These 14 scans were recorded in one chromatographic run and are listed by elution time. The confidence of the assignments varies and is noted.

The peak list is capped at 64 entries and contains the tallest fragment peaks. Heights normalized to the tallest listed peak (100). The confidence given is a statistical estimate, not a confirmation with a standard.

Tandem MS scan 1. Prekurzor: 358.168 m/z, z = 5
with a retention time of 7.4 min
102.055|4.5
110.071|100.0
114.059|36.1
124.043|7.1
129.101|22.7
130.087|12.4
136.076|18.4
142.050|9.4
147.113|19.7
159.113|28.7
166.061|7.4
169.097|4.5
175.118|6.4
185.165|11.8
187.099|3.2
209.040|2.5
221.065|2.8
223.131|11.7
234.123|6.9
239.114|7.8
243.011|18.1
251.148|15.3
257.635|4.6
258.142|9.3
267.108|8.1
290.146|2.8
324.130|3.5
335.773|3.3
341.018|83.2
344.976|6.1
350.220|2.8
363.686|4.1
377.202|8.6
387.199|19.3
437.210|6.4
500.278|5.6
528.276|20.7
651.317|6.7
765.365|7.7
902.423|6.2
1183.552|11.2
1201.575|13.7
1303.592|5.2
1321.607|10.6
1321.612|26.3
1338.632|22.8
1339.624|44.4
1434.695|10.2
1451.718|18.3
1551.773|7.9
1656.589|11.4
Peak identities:
147.113: y1 +K
377.202: y3 +TE
257.635: y4++ +H
651.317: y5 +H
765.365: y6 +N
902.423: y7 +H
1201.575: y10 +EGL
1338.632: y11 +H
1451.718: y12 +L
129.101: y1-H2O
130.087: y1-NH3
258.142: y2-H2O
1183.552: y10-H2O
1321.607: y11-NH3
1434.695: y12-NH3
209.040: a2
324.130: internal HEG
350.220: internal VLH
102.055: Imm-E
110.071: Imm-H
Sequences that fit:
1. C(mmts)SVLHEGLHNHHTEK - 0.99

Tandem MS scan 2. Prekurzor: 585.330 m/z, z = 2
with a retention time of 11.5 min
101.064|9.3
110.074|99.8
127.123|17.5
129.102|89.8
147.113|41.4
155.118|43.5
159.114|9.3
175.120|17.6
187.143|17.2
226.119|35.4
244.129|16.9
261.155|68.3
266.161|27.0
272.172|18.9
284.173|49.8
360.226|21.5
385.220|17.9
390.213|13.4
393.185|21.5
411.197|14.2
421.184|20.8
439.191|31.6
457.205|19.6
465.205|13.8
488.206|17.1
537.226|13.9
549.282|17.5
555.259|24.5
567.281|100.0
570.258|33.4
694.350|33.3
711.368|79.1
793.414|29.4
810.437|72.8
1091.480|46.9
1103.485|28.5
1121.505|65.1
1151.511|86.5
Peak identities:
147.113: y1 +K
261.155: y2 +N
360.226: y3 +V
155.118: b1 +(+26)-K
711.368: b6
810.437: b7 +V
129.102: y1-H2O
244.129: y2-NH3
793.414: b7-NH3
127.123: a1
Sequences that fit:
1. (+26)-KQEEGIVVNK - 0.75

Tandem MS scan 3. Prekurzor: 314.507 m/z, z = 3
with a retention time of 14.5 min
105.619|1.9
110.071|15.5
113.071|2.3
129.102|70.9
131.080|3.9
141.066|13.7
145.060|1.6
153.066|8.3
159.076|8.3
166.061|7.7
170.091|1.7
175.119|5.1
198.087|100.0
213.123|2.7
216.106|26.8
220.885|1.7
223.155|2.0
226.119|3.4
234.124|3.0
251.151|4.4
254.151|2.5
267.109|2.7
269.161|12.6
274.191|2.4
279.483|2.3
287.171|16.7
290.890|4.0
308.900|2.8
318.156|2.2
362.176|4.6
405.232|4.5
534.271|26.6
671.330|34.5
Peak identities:
175.119: y1 +R
274.191: y2 +V
405.232: y3 +M
534.271: y4 +E
671.330: y5 +H
129.102: a2
110.071: Imm-H
Sequences that fit:
1. GVIHEMVR as its M+1 isotope - 0.99

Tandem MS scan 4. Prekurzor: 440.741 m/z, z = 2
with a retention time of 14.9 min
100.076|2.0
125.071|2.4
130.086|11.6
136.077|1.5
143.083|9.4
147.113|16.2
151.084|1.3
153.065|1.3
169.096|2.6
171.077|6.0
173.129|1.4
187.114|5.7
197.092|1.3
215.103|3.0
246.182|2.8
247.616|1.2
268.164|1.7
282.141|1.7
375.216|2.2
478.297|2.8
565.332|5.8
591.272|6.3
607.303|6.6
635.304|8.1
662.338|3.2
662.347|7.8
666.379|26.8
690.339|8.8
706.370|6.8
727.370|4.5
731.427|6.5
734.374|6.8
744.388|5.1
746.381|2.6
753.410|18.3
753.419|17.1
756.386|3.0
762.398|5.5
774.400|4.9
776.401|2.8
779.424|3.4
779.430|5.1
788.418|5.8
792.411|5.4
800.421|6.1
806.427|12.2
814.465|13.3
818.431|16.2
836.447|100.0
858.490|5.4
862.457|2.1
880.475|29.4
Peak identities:
147.113: y1 +K
246.182: y2 +V
666.379: y6
753.410: y7 +S
215.103: b2 +(+26)-TS
635.304: b6
734.374: b7 +V
130.086: y1-NH3
197.092: b2-H2O
100.076: a1
880.475: prec
Sequences that fit:
1. (+26)-TSVSFSVK - 0.80

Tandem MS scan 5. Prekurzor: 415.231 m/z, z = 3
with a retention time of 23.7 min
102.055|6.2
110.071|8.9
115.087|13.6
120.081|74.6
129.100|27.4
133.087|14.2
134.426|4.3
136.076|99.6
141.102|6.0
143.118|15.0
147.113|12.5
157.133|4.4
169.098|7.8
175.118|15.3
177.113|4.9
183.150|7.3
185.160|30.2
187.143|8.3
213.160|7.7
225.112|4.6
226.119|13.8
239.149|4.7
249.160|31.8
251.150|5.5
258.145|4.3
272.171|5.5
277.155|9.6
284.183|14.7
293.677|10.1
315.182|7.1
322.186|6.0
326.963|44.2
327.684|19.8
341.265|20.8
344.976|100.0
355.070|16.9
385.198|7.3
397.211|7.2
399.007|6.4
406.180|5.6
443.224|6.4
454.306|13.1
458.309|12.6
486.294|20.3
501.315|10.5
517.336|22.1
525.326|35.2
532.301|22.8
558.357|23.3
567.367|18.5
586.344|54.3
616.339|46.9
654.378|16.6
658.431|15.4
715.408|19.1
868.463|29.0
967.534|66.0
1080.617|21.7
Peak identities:
175.118: y1 +R
272.171: y2 +P
525.326: y4 +PR
654.378: y5 +E
327.684: y5++
385.198: y6++ +D
868.463: y7 +V
967.534: y8 +V
1080.617: y9 +L
277.155: b2 +YL
532.301: y9-NH3++
249.160: a2
102.055: Imm-E
136.076: Imm-Y
Sequences that fit:
1. YLVVDEPRPR - 0.99

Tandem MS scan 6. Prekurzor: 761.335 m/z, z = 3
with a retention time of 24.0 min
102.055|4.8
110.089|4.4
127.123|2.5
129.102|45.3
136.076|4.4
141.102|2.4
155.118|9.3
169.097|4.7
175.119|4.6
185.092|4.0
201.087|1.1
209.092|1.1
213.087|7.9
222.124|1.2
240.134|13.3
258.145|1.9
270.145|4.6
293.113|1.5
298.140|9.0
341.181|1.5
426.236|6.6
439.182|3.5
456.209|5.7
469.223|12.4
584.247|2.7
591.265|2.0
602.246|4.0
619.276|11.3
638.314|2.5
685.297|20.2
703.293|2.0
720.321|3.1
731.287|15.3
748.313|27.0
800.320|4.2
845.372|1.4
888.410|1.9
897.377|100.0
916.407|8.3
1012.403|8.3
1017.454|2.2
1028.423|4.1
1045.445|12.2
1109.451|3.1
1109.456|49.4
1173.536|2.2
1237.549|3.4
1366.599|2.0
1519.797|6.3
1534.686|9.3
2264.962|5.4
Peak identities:
175.119: y1 +R
469.223: y3 +YM
584.247: y4 +D
685.297: y5 +T
800.320: y6 +D
897.377: y7 +P
1012.403: y8 +D
1109.456: y9 +P
1237.549: y10 +K
1366.599: y11 +E
1534.686: y13 +PA
155.118: b1 +(+26)-K
270.145: b2 +D
456.209: b4 +GE
619.276: b5 +Y
748.313: b6 +E
845.372: b7 +P
916.407: b8 +A
1045.445: b9 +E
1173.536: b10 +K
439.182: b4-NH3
602.246: b5-NH3
731.287: b6-NH3
1028.423: b9-NH3
127.123: a1
720.321: a6
888.410: a8
1017.454: a9
141.102: internal PA-CO
169.097: internal PA
185.092: internal PD-CO
201.087: internal AE
213.087: internal PD
240.134: internal EK-H2O
258.145: internal EK
293.113: internal EY
298.140: internal EPA
341.181: internal KPD
426.236: internal PAEK
638.314: internal PAEKPD
102.055: Imm-E
136.076: Imm-Y
Sequences that fit:
1. (+26)-KDGEYEPAEKPDPDTDYMR - 0.90

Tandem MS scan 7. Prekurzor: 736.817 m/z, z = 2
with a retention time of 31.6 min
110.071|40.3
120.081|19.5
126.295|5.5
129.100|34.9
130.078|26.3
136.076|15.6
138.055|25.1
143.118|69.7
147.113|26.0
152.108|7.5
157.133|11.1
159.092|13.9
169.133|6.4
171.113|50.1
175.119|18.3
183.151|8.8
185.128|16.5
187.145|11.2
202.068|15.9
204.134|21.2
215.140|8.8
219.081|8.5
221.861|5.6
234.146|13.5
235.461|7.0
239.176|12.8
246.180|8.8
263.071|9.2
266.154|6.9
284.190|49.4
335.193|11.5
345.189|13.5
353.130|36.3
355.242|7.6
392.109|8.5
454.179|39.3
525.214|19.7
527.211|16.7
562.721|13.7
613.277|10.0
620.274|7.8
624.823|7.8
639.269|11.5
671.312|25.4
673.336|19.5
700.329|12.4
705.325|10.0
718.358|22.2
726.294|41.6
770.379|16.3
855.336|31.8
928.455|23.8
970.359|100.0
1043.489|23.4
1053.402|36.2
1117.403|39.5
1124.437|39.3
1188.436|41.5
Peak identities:
147.113: y1 +K
204.134: y2 +G
353.130: y3 +C(mmts)
454.179: y4 +T
525.214: y5 +A
639.269: y6 +N
726.294: y7 +S
855.336: y8 +E
970.359: y9 +D
1117.403: y10 +M(ox)
1188.436: y11 +A
171.113: b2 +GI
1053.402: y10-CH4SO
1124.437: y11-CH4SO
143.118: a2
157.133: internal LA-CO
185.128: internal LA
219.081: internal AM(ox)
263.071: internal M(ox)D
Sequences that fit:
1. GILAM(ox)DESNATC(mmts)GK as its M+1 isotope - 0.99

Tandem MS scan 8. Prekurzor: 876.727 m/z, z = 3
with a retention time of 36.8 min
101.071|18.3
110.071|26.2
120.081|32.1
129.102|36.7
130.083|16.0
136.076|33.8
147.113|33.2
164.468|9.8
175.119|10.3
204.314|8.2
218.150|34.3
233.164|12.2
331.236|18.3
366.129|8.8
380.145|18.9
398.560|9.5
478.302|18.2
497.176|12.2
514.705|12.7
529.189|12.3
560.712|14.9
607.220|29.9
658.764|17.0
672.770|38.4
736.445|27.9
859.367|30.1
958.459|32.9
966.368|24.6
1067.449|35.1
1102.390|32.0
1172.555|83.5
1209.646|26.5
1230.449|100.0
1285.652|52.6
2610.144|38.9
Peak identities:
147.113: y1 +K
218.150: y2 +A
331.236: y3 +L
478.302: y4 +F
1172.555: y10
1285.652: y11 +L
1102.390: b10
1230.449: b11 +Q
129.102: y1-H2O
607.220: b11-NH3++
1067.449: b19-NH3++
366.129: internal DSY
101.071: Imm-Q
110.071: Imm-H
120.081: Imm-F
136.076: Imm-Y
Sequences that fit:
1. SN(deam)GSDDHHNHQLLSQNDSYFLAK - 0.60
2. SNGSDDHHN(deam)HQLLSQNDSYFLAK - 0.25
Positional isomers that this scan does not fully resolve.

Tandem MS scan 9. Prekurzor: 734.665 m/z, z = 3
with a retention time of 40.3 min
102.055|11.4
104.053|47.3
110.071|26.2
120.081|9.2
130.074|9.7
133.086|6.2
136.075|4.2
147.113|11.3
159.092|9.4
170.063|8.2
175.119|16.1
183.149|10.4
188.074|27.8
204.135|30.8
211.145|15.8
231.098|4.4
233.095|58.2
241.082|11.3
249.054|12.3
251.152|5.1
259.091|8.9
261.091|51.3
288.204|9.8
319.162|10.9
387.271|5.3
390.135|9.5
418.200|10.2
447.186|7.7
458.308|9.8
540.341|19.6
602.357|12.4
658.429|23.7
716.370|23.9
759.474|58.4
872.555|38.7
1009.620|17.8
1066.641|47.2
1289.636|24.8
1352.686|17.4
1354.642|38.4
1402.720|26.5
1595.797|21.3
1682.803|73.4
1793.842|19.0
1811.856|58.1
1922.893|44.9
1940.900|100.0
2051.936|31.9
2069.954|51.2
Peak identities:
175.119: y1 +R
288.204: y2 +L
387.271: y3 +V
458.308: y4 +A
658.429: y6 +SL
759.474: y7 +T
872.555: y8 +I
1009.620: y9 +H
1066.641: y10 +G
602.357: y11++ +H
1352.686: y12 +C(mmts)
1595.797: y14 +NE
1682.803: y15 +S
1811.856: y16 +E
1940.900: y17 +E
2069.954: y18 +E
261.091: b2 +ME
390.135: b3 +E
1793.842: y16-H2O
1922.893: y17-H2O
2051.936: y18-H2O
233.095: a2
231.098: internal EE-CO
241.082: internal EE-H2O
251.152: internal HI
259.091: internal EE
102.055: Imm-E
104.053: Imm-M
110.071: Imm-H
Sequences that fit:
1. MEEESNEC(mmts)HGHITSLAVLR as its M+1 isotope - 0.99

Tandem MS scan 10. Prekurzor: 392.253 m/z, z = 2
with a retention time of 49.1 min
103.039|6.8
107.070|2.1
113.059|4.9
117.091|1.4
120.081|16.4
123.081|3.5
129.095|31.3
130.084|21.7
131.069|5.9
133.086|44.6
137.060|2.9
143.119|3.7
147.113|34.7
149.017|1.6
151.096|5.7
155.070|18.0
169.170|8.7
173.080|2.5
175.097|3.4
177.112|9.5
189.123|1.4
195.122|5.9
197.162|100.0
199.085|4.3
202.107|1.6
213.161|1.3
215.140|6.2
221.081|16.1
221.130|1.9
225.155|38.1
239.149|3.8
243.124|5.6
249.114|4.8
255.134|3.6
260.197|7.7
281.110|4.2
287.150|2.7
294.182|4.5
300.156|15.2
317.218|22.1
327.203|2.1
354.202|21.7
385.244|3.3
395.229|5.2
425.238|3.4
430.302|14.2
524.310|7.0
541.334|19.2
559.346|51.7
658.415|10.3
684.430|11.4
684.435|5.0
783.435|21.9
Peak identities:
147.113: y1 +K
260.197: y2 +L
317.218: y3 +G
430.302: y4 +I
559.346: y5 +E
658.415: y6 +V
354.202: b3 +(+26)-VVE
524.310: b5 +IG
130.084: y1-NH3
541.334: y5-H2O
197.162: a2
300.156: internal EIG
Sequences that fit:
1. (+26)-VVEIGLK - 0.85

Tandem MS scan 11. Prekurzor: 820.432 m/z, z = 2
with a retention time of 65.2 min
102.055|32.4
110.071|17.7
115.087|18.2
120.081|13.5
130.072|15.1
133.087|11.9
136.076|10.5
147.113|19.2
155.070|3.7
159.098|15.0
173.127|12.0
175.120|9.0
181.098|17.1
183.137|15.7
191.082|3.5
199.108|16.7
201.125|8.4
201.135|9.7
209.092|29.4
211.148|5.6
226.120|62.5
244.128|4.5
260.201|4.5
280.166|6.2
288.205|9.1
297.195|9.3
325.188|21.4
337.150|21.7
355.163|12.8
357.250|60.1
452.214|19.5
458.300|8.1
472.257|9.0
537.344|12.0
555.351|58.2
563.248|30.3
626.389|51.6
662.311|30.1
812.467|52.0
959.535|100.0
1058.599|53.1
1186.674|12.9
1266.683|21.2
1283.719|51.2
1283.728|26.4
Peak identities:
147.113: y1 +K
260.201: y2 +L
357.250: y3 +P
458.300: y4 +T
555.351: y5 +P
626.389: y6 +A
812.467: y7 +W
959.535: y8 +F
1058.599: y9 +V
1186.674: y10 +Q
1283.719: y11 +P
537.344: y5-H2O
1266.683: y11-NH3
209.092: b2-H2O
563.248: b5-H2O
662.311: b6-H2O
102.055: a1
199.108: a2
226.120: internal PQ
325.188: internal PQV
337.150: internal EPQ-H2O
355.163: internal EPQ
452.214: internal PEPQ
472.257: internal PQVF
120.081: Imm-F
Sequences that fit:
1. EPEPQVFWAPTPLK as its M+1 isotope - 0.99

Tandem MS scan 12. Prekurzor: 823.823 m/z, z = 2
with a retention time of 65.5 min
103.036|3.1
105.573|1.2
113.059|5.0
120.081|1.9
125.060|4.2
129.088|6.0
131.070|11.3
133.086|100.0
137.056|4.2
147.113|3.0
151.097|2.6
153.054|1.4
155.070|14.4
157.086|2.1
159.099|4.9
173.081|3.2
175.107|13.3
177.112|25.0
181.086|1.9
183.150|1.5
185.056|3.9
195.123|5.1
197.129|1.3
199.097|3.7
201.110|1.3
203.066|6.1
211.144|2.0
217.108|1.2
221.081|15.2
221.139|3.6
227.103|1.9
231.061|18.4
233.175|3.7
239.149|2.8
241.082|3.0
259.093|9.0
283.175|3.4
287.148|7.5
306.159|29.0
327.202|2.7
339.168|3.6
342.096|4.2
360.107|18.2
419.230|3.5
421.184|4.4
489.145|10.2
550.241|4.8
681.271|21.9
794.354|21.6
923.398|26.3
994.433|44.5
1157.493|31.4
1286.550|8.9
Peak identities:
306.159: y2 +MR
421.184: y3 +D
681.271: y5 +ME
794.354: y6 +I
923.398: y7 +E
994.433: y8 +A
1157.493: y9 +Y
1286.550: y10 +E
231.061: b2 +DD
360.107: b3 +E
489.145: b4 +E
342.096: b3-H2O
203.066: a2
241.082: internal EE-H2O
259.093: internal EE
Sequences that fit:
1. DDEEYAEIMEDMR as its M+1 isotope - 0.99

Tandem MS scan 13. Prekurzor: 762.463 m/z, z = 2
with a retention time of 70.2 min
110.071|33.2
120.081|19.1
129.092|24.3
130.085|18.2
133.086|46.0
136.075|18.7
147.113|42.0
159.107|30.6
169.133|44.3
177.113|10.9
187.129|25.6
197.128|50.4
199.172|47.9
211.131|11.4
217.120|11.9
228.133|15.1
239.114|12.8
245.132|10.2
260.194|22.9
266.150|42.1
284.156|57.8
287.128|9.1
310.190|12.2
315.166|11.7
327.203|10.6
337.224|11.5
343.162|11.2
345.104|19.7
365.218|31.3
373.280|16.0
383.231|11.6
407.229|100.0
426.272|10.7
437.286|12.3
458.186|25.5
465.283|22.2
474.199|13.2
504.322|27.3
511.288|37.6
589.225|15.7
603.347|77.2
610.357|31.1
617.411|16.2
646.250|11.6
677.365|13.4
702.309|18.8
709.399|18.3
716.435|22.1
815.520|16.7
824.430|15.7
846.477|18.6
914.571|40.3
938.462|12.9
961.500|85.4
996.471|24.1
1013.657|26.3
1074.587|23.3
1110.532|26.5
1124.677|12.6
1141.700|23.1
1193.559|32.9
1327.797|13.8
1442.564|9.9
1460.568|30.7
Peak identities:
147.113: y1 +K
407.229: y3 +PY
603.347: y5 +PV
716.435: y6 +I
914.571: y8 +VV
1141.700: y10 +QV
1327.797: y12 +SV
197.128: b2 +(+26)-VA
383.231: b4 +SV
511.288: b5 +Q
610.357: b6 +V
130.085: y1-NH3
1124.677: y10-NH3
266.150: b3-H2O
365.218: b4-H2O
169.133: a2
228.133: internal VQ
315.166: internal SVQ
327.203: internal VQV
426.272: internal VQVV
136.075: Imm-Y
Sequences that fit:
1. (+26)-VASVQVVVIPVPYK - 0.90

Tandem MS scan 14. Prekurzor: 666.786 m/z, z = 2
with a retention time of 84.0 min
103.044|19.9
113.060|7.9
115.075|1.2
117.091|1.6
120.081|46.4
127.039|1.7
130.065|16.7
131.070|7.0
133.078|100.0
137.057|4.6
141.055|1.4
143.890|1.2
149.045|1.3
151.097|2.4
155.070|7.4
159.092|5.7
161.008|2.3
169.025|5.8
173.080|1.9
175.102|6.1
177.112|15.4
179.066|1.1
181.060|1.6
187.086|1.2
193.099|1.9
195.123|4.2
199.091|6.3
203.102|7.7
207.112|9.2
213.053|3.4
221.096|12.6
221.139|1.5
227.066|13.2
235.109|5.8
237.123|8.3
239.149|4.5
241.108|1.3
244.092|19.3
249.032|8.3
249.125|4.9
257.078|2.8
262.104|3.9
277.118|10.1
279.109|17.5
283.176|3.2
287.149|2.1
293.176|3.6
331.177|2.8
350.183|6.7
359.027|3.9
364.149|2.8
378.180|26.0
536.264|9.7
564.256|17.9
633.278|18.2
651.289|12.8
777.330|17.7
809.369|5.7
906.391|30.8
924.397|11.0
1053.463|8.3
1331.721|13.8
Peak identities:
262.104: y2 +EN
279.109: b2 +(+26)-HD
378.180: b3 +V
564.256: b4 +W
651.289: b5 +S
924.397: b7 +WS
244.092: y2-H2O
633.278: b5-H2O
906.391: b7-H2O
1053.463: b8-H2O
350.183: a3
536.264: a4
364.149: internal SFE
120.081: Imm-F
159.092: Imm-W
Sequences that fit:
1. (+26)-HDVWSWSFEN - 0.90

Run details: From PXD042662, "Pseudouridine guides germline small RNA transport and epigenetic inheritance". The sample analysed here came from Arabidopsis thaliana. The sample: extract: anti-GFP immunoprecipitation. The digestion used trypsin. Acquisition instrument: Orbitrap Exploris 480.